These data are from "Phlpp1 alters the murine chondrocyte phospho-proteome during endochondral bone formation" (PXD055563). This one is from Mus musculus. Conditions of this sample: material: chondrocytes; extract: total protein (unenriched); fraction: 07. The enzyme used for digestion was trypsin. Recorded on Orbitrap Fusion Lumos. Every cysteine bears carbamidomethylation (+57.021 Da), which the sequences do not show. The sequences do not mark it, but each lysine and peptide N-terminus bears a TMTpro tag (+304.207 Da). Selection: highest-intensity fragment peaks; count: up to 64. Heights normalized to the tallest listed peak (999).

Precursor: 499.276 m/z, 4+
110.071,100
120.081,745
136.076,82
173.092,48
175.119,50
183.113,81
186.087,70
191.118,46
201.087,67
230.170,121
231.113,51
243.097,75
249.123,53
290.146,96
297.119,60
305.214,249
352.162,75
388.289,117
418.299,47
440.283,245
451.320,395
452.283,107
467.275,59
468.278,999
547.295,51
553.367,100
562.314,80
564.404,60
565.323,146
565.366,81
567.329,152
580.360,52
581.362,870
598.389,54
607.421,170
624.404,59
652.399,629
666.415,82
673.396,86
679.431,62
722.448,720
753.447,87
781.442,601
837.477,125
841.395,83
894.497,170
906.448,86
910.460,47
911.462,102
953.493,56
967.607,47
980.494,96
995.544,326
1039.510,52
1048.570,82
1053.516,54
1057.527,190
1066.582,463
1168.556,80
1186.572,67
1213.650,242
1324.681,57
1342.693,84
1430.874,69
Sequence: YLAEFATGN(+0.98)DRK
Probability: 99%
Lower-ranked matches: none close
Chemical formula: C77[13C]14H142N18[15N]4O27
Explained intensity: 71%
Bonds covered: 11 of 11
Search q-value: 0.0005
Source protein: 14-3-3 protein epsilon (Ywhae, P62259)
Position in protein: 131-142
Organism: Mus musculus
Observed mass: 1993.075 Da
Explained peaks:
110.071,100 [unassigned]
120.081,745 [imm(F)]
136.076,82 [imm(Y)]
173.092,48 [AT internal]
175.119,50 [unassigned]
183.113,81 [unassigned]
186.087,70 [unassigned]
191.118,46 [unassigned]
201.087,67 [AE internal]
230.170,121 [unassigned]
231.113,51 [unassigned]
243.097,75 [unassigned]
249.123,53 [unassigned]
290.146,96 [unassigned]
297.119,60 [unassigned]
305.214,249 [intact tag]
352.162,75 [unassigned]
388.289,117 [unassigned]
418.299,47 [unassigned]
440.283,245 [a1]
451.320,395 [y1]
452.283,107 [unassigned]
467.275,59 [unassigned]
468.278,999 [b1]
547.295,51 [unassigned]
553.367,100 [a2]
562.314,80 [unassigned]
564.404,60 [unassigned]
565.323,146 [unassigned]
565.366,81 [unassigned]
567.329,152 [unassigned]
580.360,52 [unassigned]
581.362,870 [b2]
598.389,54 [unassigned]
607.421,170 [y2]
624.404,59 [a3]
652.399,629 [b3]
666.415,82 [unassigned]
673.396,86 [unassigned]
679.431,62 [unassigned]
722.448,720 [y3]
753.447,87 [a4]
781.442,601 [b4]
837.477,125 [y4]
841.395,83 [unassigned]
894.497,170 [y5]
906.448,86 [unassigned]
910.460,47 [unassigned]
911.462,102 [unassigned]
953.493,56 [unassigned]
967.607,47 [unassigned]
980.494,96 [unassigned]
995.544,326 [y6]
1039.510,52 [unassigned]
1048.570,82 [y7-H2O]
1053.516,54 [unassigned]
1057.527,190 [unassigned]
1066.582,463 [y7]
1168.556,80 [unassigned]
1186.572,67 [unassigned]
1213.650,242 [y8]
1324.681,57 [y9-H2O]
1342.693,84 [y9]
1430.874,69 [unassigned]